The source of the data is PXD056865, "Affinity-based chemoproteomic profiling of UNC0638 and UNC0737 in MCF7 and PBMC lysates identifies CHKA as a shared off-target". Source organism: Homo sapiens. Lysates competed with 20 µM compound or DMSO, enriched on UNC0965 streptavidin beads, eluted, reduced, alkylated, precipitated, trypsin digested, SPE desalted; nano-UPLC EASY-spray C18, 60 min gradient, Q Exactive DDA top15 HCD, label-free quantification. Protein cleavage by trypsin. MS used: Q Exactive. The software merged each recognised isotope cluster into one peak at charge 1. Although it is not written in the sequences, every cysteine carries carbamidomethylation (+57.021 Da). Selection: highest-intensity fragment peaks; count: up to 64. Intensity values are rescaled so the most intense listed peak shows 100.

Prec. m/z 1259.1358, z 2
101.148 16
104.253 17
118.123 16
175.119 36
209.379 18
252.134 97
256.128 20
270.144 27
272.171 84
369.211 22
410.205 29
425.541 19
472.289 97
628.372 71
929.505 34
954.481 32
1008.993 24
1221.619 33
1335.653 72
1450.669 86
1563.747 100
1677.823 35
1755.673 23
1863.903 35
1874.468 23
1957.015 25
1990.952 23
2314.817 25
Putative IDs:
- ASPATVQWLLDNYETAEGVSLPR: almost certain
Theoretical neutral mass: 2516.2547 Da | Intensity explained: 73% | Taxon: Homo sapiens
Peak labels: y1+ 175.12, internal PAT-H2O 252.13, b3+ 256.13, internal PAT 270.14, y2+ 272.17, internal PATV 369.21, b5-H2O+ 410.21, y4+ 472.29, y6+ 628.37, y9+ 929.51, y11+ 1221.62, y12+ 1335.65, y13+ 1450.67, y14+ 1563.75, y17+ 1990.95